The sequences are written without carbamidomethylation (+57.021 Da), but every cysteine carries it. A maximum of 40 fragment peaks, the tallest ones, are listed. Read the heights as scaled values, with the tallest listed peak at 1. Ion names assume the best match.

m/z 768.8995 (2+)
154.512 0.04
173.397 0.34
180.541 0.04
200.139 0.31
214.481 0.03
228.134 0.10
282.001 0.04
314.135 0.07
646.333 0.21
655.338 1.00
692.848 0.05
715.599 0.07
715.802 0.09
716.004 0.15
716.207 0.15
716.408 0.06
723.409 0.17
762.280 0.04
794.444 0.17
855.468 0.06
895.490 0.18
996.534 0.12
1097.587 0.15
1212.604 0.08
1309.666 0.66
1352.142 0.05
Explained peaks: none made
Hits: unidentified

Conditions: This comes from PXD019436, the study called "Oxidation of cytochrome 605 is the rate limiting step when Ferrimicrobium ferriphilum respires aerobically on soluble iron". Biological source: Ferrimicrobium acidiphilum DSM 19497. Sample details: run type: fraction series; strain: DSM 19497; material: cells; fraction: basic reverse phase fraction 07. Proteins were subjected to digestion with trypsin. The instrument was Orbitrap Fusion, and the fragmentation method was HCD.